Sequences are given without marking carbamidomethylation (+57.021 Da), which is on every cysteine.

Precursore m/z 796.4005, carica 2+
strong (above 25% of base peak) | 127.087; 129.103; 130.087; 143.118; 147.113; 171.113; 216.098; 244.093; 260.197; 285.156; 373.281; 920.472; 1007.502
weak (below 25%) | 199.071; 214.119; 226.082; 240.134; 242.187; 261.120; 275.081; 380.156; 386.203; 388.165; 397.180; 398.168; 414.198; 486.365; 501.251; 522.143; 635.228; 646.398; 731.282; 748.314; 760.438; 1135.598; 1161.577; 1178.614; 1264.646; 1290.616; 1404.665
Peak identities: 147.113 = y1 | 260.197 = y2 | 373.281 = y3 | 486.365 = y4 | 646.398 = y5 | 760.438 = y6 | 920.472 = y7 | 1007.502 = y8 | 1178.614 = y9 | 171.113 = b2 | 285.156 = b3 | 414.198 = b4 | 129.103 = y1-H2O | 130.087 = y1-NH3 | 242.187 = y2-H2O | 1161.577 = y9-NH3 | 1290.616 = y10-NH3 | 1404.665 = y11-NH3 | 143.118 = a2 | 386.203 = a4 | 214.119 = VN internal | 216.098 = NE-CO internal | 226.082 = NE-H2O internal | 244.093 = NE internal | 275.081 = CN internal | 388.165 = NCL internal | 501.251 = NCLL internal | 522.143 = SCNC internal
Proposed sequence: AVNEK(carb)SCNCLLLK (medium); or (carb)-AVNEKSCNCLLLK (very low)
These differ only in where the modification sits.
From protein: Alpha-enolase (ENO1, P06733)

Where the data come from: The origin of the sample is Homo sapiens. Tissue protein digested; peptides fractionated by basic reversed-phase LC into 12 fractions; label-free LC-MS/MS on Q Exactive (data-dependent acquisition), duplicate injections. Proteins were digested with trypsin. The technique used to fragment the peptides was HCD.